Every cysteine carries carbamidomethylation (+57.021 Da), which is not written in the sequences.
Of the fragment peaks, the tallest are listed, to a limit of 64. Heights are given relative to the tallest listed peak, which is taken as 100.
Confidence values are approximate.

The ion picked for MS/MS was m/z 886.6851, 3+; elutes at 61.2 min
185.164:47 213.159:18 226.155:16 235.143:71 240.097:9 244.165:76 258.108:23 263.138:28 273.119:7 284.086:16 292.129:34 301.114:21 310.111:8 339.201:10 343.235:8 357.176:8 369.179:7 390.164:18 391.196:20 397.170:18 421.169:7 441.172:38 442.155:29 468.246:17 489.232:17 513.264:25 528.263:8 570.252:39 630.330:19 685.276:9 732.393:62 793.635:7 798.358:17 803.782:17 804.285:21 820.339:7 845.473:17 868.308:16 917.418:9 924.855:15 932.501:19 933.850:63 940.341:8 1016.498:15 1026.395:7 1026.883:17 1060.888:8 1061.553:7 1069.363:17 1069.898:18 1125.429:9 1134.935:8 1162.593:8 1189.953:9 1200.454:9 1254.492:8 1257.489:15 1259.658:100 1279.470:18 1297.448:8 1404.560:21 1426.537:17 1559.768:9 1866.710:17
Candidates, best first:
* VYQESGGAPGGGGDFGGDDDLDGHDEL with a sodium ion in place of a proton (+21.982 Da) (unlocalised): 0.40
Fragment annotation: a2 = 235.143, b2 = 263.138, int. SGGA = 273.119, int. DGH = 310.111, b3 = 391.196, int. YQE = 421.169, y5 = 570.252, y6 = 685.276, y7 = 798.358, y19-H2O²⁺ = 924.855, y19²⁺ = 933.850, y22²⁺ = 1026.395, y23-H2O²⁺ = 1060.888, y23²⁺ = 1069.898, y10-H2O = 1125.429, y25-NH3²⁺ = 1189.953, y11 = 1200.454, b14 = 1254.492, y12 = 1257.489, y13 = 1404.560, y19 = 1866.710

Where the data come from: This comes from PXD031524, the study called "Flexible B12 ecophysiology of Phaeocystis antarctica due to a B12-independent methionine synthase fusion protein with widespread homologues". The analysed material came from Phaeocystis antarctica. Enzyme used for proteolysis: trypsin. These spectra were measured on Q Exactive.